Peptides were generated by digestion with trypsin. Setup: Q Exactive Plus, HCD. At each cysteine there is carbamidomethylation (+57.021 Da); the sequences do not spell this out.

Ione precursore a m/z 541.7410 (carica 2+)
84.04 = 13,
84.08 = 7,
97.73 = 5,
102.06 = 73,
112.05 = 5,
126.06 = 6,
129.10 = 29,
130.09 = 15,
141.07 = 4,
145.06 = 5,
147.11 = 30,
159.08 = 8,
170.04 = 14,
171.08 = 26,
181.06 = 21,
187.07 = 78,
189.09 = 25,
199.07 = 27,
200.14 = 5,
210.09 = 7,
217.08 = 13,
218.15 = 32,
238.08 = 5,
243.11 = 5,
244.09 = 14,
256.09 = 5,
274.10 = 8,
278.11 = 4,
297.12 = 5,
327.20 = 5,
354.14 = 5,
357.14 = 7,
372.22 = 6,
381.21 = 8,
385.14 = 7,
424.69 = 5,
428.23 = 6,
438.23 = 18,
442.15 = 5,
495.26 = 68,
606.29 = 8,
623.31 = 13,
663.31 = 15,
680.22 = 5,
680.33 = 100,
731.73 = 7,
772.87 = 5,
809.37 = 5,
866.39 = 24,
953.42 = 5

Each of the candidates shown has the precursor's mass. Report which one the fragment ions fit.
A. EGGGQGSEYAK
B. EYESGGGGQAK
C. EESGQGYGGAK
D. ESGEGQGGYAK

Chosen: D (ESGEGQGGYAK).

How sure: 0.99
Matched peaks: y1 at 147.11, y2 at 218.15, y3 at 381.21, y4 at 438.23, y5 at 495.26, y6 at 623.31, y7 at 680.33, y8 at 809.37, y9 at 866.39, b2 at 217.08, b3 at 274.10, y1-H2O at 129.10, y1-NH3 at 130.09, y2-H2O at 200.14, y6-NH3 at 606.29, y7-NH3 at 663.31, y9-H2O^2 at 424.69, b2-H2O at 199.07, b3-H2O at 256.09, b4-H2O at 385.14, b5-H2O at 442.15, a1 at 102.06, a2 at 189.09, int. SG at 145.06, int. GE-CO at 159.08, int. GE at 187.07, int. GQG at 243.11, int. GEG at 244.09, int. GGY at 278.11, imm(E-H2O) at 84.04, imm(K-NH3) at 84.08